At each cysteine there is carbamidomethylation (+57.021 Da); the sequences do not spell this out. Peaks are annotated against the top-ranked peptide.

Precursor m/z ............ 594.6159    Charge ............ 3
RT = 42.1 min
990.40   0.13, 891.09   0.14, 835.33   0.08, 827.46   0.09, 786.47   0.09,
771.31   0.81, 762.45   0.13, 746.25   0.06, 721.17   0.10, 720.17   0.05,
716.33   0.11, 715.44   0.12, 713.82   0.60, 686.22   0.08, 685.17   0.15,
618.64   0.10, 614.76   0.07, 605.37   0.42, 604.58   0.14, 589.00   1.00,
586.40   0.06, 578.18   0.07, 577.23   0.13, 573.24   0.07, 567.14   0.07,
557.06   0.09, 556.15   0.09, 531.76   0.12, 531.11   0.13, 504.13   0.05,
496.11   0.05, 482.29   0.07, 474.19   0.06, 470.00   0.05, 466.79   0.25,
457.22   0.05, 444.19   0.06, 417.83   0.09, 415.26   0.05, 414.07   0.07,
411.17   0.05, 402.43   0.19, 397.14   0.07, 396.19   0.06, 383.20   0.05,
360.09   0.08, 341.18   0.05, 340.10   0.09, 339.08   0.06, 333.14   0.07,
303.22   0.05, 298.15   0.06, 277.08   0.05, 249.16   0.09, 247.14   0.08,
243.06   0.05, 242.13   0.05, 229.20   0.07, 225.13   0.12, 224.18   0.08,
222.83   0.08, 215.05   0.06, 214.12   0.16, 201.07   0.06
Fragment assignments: {"a2+": 214.12, "b2-H2O+": 224.18, "b2-NH3+": 225.13, "b2+": 242.13, "b3-H2O+": 339.08, "b3-NH3+": 340.10, "b4-H2O+": 396.19, "b4-NH3+": 397.14, "y6++": 402.43, "b4+": 414.07, "y3+": 444.19, "y7++": 466.79, "y8++": 531.11, "b5-H2O+ or b9++": 556.15, "y4+": 573.24, "precursor-H2O+++": 589.00, "y10++": 685.17, "y11++": 713.82, "b6+": 721.17, "y12++": 771.31, "y6-NH3+": 786.47, "y13++": 827.46}
Rank 1: QLDGCFEEMVEIRR
Match confidence: confident, 99%
Lower-ranked matches: n/a
Monoisotopic mass: 1780.8236 Da; Error: +1.3 ppm; Intensity explained: 55%; Cleavages seen: 9 of 13; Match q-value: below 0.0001; From protein: Putative amidohydrolase YhaA (yhaA, O07598); Order not fixed by the main ion series: C5-F6, M9-V10, I12-R14

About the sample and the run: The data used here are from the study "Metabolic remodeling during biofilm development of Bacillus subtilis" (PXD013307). The sample was sourced from Bacillus subtilis subsp. subtilis NCIB 3610 = ATCC 6051 = DSM 10. Sample details: strain: NCIB 3610; material: pellicle biofilm cells; time: 28 h. The enzyme used for digestion was trypsin. Fragmentation | HCD. Expect fragment mass errors of up to 0.5 m/z.